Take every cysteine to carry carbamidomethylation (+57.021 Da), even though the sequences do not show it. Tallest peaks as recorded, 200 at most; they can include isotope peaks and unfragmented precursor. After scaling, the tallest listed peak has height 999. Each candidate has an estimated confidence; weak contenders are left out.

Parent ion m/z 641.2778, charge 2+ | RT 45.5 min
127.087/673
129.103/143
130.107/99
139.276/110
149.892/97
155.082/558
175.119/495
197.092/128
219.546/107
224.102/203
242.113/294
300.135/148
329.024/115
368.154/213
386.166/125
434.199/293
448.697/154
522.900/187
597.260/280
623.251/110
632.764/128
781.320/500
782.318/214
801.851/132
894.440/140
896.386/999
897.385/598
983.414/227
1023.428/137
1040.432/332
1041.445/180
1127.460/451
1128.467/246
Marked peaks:
m/z 175.119: y1 +R
m/z 434.199: y4 +GSD
m/z 597.260: y5 +Y
m/z 896.386: y7 +PW[Oxidation]
m/z 448.697: y7++
m/z 983.414: y8 +S
m/z 1040.432: y9 +G
m/z 1127.460: y10 +S
m/z 155.082: b2 +GP
m/z 242.113: b3 +S
m/z 386.166: b5 +GS
m/z 781.320: y6-H2O
m/z 224.102: b3-H2O
m/z 368.154: b5-H2O
m/z 127.087: a2
m/z 632.764: parent-NH3++
m/z 300.135: internal PW[Oxidation]
m/z 782.318: y6-H2O 13C
m/z 897.385: y7 13C
m/z 1128.467: y10 13C
First choice: GPSGSPW[Oxidation]YGSDR (60%); else GPSGSP[Oxidation]WYGSDR (10%)
Same sequence; the site is what is uncertain.
Neutral mass: 1280.541 Da

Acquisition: The study covers Physcomitrium patens and Arabidopsis thaliana. The enzyme used for digestion was trypsin. The mass spectrometer used for acquisition was Q Exactive.